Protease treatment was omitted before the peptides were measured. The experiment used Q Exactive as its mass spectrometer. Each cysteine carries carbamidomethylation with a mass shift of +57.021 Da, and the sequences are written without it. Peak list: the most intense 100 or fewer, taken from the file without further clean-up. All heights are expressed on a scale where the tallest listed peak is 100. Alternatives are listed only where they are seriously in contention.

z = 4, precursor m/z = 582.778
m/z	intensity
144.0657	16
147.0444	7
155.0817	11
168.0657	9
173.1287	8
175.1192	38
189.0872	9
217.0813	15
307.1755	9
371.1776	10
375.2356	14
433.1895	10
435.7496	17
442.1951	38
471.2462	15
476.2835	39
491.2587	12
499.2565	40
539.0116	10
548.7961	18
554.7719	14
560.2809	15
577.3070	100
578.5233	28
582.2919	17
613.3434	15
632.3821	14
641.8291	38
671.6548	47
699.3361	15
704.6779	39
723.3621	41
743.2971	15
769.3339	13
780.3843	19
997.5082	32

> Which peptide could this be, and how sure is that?
DTVCRHNYEGPETHTSLRR
Est. probability: 0.99

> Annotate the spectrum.
175.12 is y1 | 632.38 is y5 | 435.75 is y7^2 | 548.80 is y9^2 | 577.31 is y10^2 | 641.83 is y11^2 | 723.36 is y12^2 | 780.38 is y13^2 | 671.65 is y16^3 | 704.68 is y17^3 | 217.08 is b2 | 769.33 is b6 | 442.20 is b7^2 | 433.19 is b7-H2O^2 | 189.09 is a2 | 578.52 is precursor-NH3^4 | 155.08 is internal GP

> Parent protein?
H-2 class II histocompatibility antigen, A beta chain (H2-Ab1, P14483, Mus musculus), residues 103 to 121 (shared; other genes: 6).

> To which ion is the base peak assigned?
Ion y10^2 is the peak at m/z 577.3070: the last 10 residues (GPETHTSLRR), charge 2+.

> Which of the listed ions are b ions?
b2, b6 and b7.